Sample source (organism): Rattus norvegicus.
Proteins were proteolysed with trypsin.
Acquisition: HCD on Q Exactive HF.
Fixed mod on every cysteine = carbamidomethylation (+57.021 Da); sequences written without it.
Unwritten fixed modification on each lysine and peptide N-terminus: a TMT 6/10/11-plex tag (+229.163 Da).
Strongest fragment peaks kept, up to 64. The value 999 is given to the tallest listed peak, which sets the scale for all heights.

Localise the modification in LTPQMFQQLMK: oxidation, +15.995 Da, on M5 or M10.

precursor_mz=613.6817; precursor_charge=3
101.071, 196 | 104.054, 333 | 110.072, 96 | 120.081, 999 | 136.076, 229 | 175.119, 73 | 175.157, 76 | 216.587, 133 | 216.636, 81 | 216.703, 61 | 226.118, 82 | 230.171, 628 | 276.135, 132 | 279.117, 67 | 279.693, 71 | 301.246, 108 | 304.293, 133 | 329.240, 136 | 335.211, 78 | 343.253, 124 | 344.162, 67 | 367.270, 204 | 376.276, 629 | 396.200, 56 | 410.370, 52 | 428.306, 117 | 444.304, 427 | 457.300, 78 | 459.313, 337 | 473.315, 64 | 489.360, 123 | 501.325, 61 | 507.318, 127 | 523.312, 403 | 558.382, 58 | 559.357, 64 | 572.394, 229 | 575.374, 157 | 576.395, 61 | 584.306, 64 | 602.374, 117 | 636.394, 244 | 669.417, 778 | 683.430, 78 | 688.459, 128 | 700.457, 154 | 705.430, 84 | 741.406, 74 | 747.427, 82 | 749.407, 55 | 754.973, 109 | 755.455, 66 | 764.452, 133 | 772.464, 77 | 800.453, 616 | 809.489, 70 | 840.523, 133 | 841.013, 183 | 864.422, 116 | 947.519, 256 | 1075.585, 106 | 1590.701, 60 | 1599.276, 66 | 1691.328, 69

M10 fits y2 at 523.312, b5 at 800.453 and b6 at 947.519; the alternative, M5, fails to. The modified site is M10, giving LTPQMFQQLM[Oxidation]K.

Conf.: 99%
Ions assigned: 120.081 imm F, 669.417 b4, 376.276 y1, 230.171 cleaved tag, 800.453 b5, 444.304 b2, 523.312 y2, 459.313 y2-CH4SO, 104.054 imm M, 947.519 b6, 636.394 y3, 572.394 y3-CH4SO, 101.071 imm Q, 700.457 y4-CH4SO, 764.452 y4, 276.135 internal FQ, 343.253 b1, 1075.585 b7, 226.118 internal PQ, 747.427 y4-NH3, 772.464 a5, 279.117 internal MF